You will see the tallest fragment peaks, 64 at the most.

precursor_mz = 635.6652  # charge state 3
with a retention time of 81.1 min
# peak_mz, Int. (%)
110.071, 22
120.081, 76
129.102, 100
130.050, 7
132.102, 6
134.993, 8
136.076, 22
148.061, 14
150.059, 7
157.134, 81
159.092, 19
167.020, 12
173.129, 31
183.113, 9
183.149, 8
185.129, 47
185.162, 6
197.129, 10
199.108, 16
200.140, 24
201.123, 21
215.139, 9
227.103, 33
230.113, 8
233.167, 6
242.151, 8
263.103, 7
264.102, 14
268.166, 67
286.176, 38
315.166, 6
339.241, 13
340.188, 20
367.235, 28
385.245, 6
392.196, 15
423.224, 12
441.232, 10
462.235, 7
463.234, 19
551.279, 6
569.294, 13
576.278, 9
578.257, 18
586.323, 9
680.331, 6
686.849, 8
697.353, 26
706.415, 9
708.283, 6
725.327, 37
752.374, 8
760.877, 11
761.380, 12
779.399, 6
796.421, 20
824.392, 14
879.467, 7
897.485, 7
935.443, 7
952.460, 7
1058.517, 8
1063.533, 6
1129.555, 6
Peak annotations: [(150.059, "y1 +M"), (264.102, "y2 +N"), (392.196, "y3 +K"), (463.234, "y4 +A"), (578.257, "y5 +D"), (725.327, "y6 +F"), (824.392, "y7 +V"), (952.460, "y8 +Q"), (760.877, "y13²⁺"), (185.129, "b2 +AL"), (286.176, "b3 +T"), (385.245, "b4 +V"), (268.166, "b3-H2O"), (367.235, "b4-H2O"), (706.415, "b7-H2O"), (157.134, "a2"), (173.129, "int. TV-CO"), (183.113, "int. TV-H2O"), (197.129, "int. VP"), (199.108, "int. PE-CO"), (200.140, "int. AK"), (201.123, "int. TV"), (215.139, "int. LT"), (227.103, "int. PE"), (230.113, "int. TQ"), (263.103, "int. FD"), (315.166, "int. DAK"), (340.188, "int. PEL"), (441.232, "int. PELT"), (462.235, "int. FDAK"), (569.294, "int. PELTQ"), (697.353, "int. PELTQQ"), (120.081, "imm F"), (761.380, "y13²⁺ M+1")]
Ranked matches:
  ALTVPELTQQVFDAKNM (very high, 99%)
Modifications: none
Matched intensity: 66%
Cleavages seen: 11 of 16
Precursor neutral mass: 1903.974 Da
Stretches of unproven order: A1-L2, P5-Q9

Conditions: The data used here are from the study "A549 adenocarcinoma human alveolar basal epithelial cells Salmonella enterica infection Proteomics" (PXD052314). Species in the dataset: Escherichia coli and Homo sapiens. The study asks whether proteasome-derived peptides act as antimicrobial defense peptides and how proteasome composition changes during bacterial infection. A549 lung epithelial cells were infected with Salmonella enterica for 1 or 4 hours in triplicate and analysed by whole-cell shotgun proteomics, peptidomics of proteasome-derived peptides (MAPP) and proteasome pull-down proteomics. Experimental condition: strain: A549; material: cells. The samples were not digested with a protease. Instrument and fragmentation method: Orbitrap Exploris 480, HCD.